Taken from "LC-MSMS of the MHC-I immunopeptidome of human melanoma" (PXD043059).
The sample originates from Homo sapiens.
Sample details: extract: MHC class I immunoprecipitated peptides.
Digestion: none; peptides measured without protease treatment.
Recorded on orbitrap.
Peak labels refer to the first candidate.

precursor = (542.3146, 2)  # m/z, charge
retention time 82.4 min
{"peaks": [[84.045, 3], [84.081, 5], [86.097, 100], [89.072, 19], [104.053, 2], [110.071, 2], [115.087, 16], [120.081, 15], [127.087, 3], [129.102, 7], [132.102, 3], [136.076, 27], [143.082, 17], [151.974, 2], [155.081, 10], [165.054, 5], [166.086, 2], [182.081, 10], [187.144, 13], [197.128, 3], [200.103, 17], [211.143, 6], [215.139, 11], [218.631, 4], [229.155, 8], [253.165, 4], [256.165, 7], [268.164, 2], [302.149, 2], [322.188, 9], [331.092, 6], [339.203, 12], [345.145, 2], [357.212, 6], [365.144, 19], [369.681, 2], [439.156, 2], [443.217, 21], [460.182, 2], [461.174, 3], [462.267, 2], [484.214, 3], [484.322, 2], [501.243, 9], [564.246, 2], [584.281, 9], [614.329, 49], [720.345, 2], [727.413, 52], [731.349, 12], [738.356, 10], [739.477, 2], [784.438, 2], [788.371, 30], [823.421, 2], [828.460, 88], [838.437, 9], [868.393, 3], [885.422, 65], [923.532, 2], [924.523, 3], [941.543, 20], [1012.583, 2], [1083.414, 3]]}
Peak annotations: y1 +Y at 182.081, y2 +Y at 345.145, y3 +R at 501.243, y4 +I at 614.329, y5 +I at 727.413, y6 +T at 828.460, y7 +L at 941.543, y8 +A at 1012.583, b2 +AA at 143.082, b3 +L at 256.165, b4 +T at 357.212, b7 +IIR at 739.477, y3-NH3 at 484.214, y7-H2O at 923.532, y7-NH3 at 924.523, y7-H2O 2+ at 462.267, b4-H2O at 339.203, a2 at 115.087, int(LT-CO) at 187.144, int(LT-H2O) at 197.128, int(LT) at 215.139, int(TIIR) at 484.322, imm(L/I) at 86.097, imm(Y) at 136.076
Top candidate: AALTIIRYY
Confidence: 0.99
Mods: none
Precursor error: +2.0 ppm
Cleavages seen: 8 of 8
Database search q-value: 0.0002
Source protein: Unconventional myosin-Id (MYO1D, O94832)
Location: 723-731
Precursor neutral mass: 1082.615 Da
Residues the ladder does not order: none